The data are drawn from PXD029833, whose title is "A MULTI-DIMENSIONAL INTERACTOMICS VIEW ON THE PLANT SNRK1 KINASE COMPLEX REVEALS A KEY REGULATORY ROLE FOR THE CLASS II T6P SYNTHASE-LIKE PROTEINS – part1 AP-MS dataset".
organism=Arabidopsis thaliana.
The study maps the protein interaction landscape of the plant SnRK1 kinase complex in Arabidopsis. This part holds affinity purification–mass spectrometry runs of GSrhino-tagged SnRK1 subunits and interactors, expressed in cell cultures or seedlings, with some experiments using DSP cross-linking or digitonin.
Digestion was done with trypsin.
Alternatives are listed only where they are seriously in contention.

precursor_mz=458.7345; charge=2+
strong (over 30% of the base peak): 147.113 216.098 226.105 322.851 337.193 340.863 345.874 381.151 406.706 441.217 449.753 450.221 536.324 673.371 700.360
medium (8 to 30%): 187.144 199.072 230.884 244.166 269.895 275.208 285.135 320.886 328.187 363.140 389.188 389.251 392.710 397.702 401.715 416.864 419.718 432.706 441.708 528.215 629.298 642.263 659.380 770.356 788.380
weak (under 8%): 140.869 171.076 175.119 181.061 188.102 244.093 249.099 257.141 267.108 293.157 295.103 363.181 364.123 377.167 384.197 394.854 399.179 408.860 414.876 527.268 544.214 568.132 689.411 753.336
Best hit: NEHFNKK
Match confidence: 0.99
Chemical formula: C40H61N13O12 | Matched intensity: 50% | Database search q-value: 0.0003 | Measured neutral mass: 915.454 Da | Stretches of unproven order: none
Assigned peaks: 147.113 [y1], 216.098 [a2], 244.093 [b2], 249.099 [int. EH-H2O], 257.141 [int. HF-CO], 267.108 [int. EH], 275.208 [y2], 285.135 [int. HF], 337.193 [y5++], 363.140 [b3-H2O], 364.123 [b3-NH3], 377.167 [b6-NH3++], 381.151 [b3], 389.251 [y3], 392.710 [y6-H2O++], 399.179 [int. HFN], 401.715 [y6++], 450.221 [precursor-NH3++], 528.215 [b4], 536.324 [y4], 642.263 [b5], 673.371 [y5], 753.336 [b6-NH3], 770.356 [b6]